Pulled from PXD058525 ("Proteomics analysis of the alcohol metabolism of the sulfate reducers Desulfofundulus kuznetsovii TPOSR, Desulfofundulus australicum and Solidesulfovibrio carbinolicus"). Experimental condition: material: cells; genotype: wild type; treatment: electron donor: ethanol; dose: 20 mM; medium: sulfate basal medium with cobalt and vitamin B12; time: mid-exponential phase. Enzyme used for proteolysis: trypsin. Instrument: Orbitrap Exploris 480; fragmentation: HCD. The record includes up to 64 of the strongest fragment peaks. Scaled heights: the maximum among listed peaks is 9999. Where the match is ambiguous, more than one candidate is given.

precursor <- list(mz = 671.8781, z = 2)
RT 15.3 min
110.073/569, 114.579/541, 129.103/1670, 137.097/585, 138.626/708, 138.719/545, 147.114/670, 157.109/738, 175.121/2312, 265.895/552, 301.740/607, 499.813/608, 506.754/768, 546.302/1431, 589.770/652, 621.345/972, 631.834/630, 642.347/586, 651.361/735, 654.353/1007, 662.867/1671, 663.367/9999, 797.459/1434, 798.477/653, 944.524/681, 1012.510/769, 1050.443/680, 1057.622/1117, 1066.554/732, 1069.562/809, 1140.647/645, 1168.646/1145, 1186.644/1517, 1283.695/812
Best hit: REIGVLESQGVR (prob. 90%)
PTMs: none | Calculated monoisotopic mass: 1341.7365 Da | Precursor mass error: +3.9 ppm | Cleavages seen: 6 of 11 | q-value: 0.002
Labelled peaks:
* 663.37 = precursor-NH3++
* 175.12 = y1
* 662.87 = precursor-H2O++
* 1186.64 = y11
* 797.46 = b7
* 546.30 = y5
* 1168.65 = b11
* 1057.62 = y10
* 1069.56 = b10
* 157.11 = y1-H2O
* 944.52 = y9
* 1140.65 = a11